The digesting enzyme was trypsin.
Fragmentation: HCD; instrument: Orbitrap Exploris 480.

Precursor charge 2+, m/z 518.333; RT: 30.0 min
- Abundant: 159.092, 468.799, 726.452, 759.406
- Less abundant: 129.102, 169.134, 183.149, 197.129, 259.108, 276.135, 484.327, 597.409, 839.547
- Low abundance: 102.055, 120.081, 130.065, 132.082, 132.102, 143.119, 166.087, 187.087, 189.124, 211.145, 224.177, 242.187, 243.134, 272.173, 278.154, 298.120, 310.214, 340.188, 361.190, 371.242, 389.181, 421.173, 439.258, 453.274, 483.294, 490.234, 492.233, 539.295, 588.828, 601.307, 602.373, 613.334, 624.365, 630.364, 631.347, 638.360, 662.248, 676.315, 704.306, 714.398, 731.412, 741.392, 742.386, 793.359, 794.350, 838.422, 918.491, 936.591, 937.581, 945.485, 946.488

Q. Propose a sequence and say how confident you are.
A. VPLELIVPR
How sure: 99%

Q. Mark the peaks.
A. y8++ (468.799) | y6+ (726.452) | y7+ (839.547) | y5+ (597.409) | a2+ (169.134) | y4+ (484.327) | b2+ (197.129) | PLE internal (340.188) | y8+ (936.591) | y3+ (371.242) | y2+ (272.173) | immonium E (102.055) | PLEL internal (453.274) | b4+ (439.258) | b3+ (310.214)

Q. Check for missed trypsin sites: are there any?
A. No missed sites.

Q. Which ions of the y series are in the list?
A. y2, y3, y4, y5, y6, y7 and y8.